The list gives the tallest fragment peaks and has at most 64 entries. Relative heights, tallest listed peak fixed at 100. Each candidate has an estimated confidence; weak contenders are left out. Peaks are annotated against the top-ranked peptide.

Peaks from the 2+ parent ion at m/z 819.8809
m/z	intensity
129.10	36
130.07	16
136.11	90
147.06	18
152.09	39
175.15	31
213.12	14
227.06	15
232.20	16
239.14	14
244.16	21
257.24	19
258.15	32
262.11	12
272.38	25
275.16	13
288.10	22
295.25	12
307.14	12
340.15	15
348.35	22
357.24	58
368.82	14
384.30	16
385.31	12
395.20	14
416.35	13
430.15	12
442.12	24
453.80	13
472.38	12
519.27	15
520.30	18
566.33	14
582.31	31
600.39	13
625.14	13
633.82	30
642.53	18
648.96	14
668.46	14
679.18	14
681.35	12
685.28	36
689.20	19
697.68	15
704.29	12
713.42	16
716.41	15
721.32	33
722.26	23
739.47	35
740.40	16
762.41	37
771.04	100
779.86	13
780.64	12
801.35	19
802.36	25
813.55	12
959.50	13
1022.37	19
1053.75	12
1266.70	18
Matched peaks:
* 147.06 = y1
* 275.16 = y2
* 519.27 = y4
* 959.50 = y8
* 288.10 = b2
* 257.24 = y2-H2O
* 258.15 = y2-NH3
* 716.41 = y6-NH3
* 357.24 = b3-H3PO4
* 582.31 = b5-H3PO4
* 340.15 = b6-H3PO4++
* 1266.70 = b11-H3PO4
* 633.82 = b11-H3PO4++
* 129.10 = a1
* 771.04 = parent-H3PO4++
Leading candidate: RMS[Phospho]PKPELTEDQK, leaning, 65%; else RMSPKPELT[Phospho]EDQK, doubtful, 30%
Protein: Centrin-2 (Cetn2, Q9R1K9)
Position in protein: 18-30
Organism: Mus musculus

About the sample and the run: Sample: Mus musculus. Instrument of acquisition: Orbitrap Fusion Lumos. Expect fragment mass errors of up to 0.5 m/z.